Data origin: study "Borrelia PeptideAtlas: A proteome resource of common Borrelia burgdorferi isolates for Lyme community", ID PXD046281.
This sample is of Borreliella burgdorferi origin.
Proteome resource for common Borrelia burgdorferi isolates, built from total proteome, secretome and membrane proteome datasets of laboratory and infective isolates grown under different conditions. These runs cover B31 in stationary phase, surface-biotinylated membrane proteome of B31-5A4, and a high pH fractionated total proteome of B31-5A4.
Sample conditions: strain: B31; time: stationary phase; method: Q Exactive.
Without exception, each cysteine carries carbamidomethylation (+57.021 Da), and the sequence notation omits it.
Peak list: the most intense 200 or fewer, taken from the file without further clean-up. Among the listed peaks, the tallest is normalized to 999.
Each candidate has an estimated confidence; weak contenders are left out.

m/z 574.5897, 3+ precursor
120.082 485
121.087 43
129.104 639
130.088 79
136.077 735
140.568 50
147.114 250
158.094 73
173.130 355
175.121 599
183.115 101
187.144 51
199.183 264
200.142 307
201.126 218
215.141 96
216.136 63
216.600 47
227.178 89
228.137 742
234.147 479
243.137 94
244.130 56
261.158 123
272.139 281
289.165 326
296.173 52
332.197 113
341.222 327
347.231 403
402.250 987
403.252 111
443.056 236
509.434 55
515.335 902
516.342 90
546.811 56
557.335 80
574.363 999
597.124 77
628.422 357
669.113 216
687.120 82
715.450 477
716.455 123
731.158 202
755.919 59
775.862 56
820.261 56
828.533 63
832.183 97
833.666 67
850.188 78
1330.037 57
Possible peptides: unknown
Observed mass: 1720.747 Da